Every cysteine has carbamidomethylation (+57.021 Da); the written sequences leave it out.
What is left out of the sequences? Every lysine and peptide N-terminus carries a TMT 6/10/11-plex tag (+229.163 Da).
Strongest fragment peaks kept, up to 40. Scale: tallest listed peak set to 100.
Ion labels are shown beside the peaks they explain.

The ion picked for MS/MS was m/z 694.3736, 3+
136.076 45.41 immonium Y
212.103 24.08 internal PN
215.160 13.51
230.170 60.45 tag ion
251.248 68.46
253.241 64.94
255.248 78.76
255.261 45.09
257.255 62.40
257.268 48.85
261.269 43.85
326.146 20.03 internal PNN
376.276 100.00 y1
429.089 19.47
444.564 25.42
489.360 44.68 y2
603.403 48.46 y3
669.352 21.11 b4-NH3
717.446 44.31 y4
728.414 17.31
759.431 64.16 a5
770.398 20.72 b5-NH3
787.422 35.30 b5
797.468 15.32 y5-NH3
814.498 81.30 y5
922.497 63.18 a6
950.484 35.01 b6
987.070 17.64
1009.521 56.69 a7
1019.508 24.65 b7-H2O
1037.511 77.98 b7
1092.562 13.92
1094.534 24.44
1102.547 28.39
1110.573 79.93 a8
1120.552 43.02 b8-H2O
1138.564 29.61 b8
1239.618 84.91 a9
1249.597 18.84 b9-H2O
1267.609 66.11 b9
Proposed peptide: RN(deam)GQTYSTEPNNLK (95%)
Elemental formula: C83[13C]8H147N23[15N]2O30
Monoisotopic mass: 2080.0955 Da
Precursor error: +1.7 ppm
Intensity explained: 68%
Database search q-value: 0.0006
Source protein: Large ribosomal subunit protein eL28 (A0A3Q2DKE8)
Protein positions: 20-33
Organism: Cyprinodon variegatus
Precursor neutral mass: 2080.099 Da
Residues whose order the peaks leave open: R1-T5

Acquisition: In terms of species, the sample is from Cyprinodon variegatus. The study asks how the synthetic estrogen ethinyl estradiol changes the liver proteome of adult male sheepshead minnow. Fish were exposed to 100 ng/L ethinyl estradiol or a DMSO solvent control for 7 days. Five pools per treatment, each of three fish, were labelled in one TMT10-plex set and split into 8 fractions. Sample conditions: run type: fraction series; material: liver; sex: male; TMT mix: 5 ethinyl estradiol 100 ng/L pools and 5 solvent control (DMSO) pools; time: 7 days exposure. Protease used: trypsin. Run on LTQ Orbitrap Elite.